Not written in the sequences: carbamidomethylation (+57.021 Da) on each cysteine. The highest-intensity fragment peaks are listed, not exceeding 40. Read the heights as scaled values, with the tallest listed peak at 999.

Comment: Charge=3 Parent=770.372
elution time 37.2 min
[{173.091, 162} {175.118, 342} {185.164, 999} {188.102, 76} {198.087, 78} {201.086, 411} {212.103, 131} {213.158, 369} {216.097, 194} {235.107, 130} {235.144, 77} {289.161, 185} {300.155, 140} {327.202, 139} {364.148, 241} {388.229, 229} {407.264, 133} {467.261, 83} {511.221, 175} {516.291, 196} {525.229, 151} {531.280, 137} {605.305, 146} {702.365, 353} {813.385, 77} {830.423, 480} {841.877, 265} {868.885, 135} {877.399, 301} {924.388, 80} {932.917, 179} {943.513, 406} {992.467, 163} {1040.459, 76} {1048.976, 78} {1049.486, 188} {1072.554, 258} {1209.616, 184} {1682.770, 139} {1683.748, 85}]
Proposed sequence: IVNTQAGGEDDHELQWQVNR
Confidence: 99%
PTMs: none
Explained intensity: 73%
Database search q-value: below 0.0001
Protein's organism: Phaeodactylum tricornutum
Neutral mass: 2308.094 Da
Order not fixed by the main ion series: I1-V2, T4-Q5, G7-D11
Fragment assignments: 175.118 = y1, 185.164 = a2, 188.102 = internal-NT-CO, 198.087 = internal-NT-H2O, 213.158 = b2, 216.097 = internal-NT, 289.161 = y2, 327.202 = b3, 388.229 = y3, 516.291 = y4, 605.305 = y9^2, 702.365 = y5, 813.385 = y6-NH3, 830.423 = y6, 841.877 = y14^2, 868.885 = y15-NH3^2, 877.399 = y15^2, 932.917 = y16-NH3^2, 943.513 = y7, 1040.459 = y18-NH3^2, 1048.976 = y18^2, 1049.486 = y18^2+i, 1072.554 = y8, 1209.616 = y9, 1682.770 = y14

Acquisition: The origin of the sample is Phaeodactylum tricornutum. Proteolytic enzyme: trypsin. The measurements were made on Q Exactive Plus.